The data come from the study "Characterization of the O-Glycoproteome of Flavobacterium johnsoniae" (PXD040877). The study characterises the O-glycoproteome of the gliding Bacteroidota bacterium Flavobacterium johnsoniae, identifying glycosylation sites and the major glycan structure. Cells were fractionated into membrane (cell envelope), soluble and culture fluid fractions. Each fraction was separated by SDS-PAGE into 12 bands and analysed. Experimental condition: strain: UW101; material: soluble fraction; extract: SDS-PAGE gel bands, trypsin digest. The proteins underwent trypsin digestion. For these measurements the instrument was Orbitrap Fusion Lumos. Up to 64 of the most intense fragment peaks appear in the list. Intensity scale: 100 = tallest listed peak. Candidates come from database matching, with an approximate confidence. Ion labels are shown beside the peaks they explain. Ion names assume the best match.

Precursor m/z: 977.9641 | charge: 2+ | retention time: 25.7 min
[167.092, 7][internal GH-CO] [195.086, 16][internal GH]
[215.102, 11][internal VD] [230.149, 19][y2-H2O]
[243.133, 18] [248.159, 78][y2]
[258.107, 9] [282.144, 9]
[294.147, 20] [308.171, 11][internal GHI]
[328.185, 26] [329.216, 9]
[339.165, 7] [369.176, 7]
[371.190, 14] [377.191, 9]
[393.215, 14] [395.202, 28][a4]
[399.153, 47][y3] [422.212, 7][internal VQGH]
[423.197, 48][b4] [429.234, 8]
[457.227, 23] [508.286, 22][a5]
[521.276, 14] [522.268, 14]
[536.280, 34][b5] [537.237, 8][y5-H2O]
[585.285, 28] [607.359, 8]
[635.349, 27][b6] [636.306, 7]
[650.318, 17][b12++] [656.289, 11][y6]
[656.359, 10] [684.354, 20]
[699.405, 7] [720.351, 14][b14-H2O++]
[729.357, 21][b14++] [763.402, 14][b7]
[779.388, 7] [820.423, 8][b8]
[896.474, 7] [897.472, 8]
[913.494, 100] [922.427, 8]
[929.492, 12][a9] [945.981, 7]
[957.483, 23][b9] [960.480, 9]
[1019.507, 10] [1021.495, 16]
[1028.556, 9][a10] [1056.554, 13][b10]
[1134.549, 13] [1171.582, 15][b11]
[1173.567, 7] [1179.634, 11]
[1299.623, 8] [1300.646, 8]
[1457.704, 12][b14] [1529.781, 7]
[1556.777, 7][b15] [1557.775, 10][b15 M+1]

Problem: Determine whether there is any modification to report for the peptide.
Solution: Yes, the peptide bears trioxidation on C16.

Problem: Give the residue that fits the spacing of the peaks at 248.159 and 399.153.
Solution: Delta = 150.994; match: cysteine (C) with trioxidation (residue mass 150.994).

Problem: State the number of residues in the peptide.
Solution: It has 18 residues.

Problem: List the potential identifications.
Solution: LDGHIVQGHVDQTGVC[Trioxidation]TK
Estimated probability: 85%
Other possibilities: other (confidence 15%)

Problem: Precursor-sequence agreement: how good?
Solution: The deviation from the calculated m/z of 977.9680 is -4.0 ppm.

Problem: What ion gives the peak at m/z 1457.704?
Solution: m/z 1457.704, ion b14, the first 14 residues (LDGHIVQGHVDQTG), charge 1+.

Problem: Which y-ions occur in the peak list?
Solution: y2, y3 and y6.